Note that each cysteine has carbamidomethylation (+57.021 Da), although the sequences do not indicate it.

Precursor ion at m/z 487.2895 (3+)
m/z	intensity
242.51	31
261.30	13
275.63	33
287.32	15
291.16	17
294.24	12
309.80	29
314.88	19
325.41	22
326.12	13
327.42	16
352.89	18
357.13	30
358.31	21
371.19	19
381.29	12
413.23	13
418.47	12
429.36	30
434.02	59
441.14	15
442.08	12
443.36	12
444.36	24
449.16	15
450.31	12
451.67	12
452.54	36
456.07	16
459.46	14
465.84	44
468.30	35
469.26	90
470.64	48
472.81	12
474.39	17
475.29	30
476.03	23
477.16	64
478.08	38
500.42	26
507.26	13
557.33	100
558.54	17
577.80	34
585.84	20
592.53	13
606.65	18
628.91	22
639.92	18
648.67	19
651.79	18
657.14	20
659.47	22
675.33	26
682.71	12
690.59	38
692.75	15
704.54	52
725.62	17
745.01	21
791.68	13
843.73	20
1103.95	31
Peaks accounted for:
b7++: 314.88
y6++: 352.89
y3: 357.13
b9-H2O++ or y8-H2O++: 443.36
y8++ or b9++: 452.54
b5-H2O: 468.30
y4: 470.64
y5 or b6: 557.33
y6: 704.54
What it could be: {"LTSALAAQFSIPIK": "fair, 80%"}
Neutral mass: 1458.847 Da

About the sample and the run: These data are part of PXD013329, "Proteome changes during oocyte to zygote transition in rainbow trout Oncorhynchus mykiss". Sample: Oncorhynchus mykiss. Conditions of this sample: material: egg; extract: 1% SDS lysate, in-gel trypsin digest. Proteins were cut into peptides with trypsin. Note that the data were acquired on LTQ Orbitrap Elite with CID fragmentation. Fragment masses are of low resolution, good to about 0.5 m/z.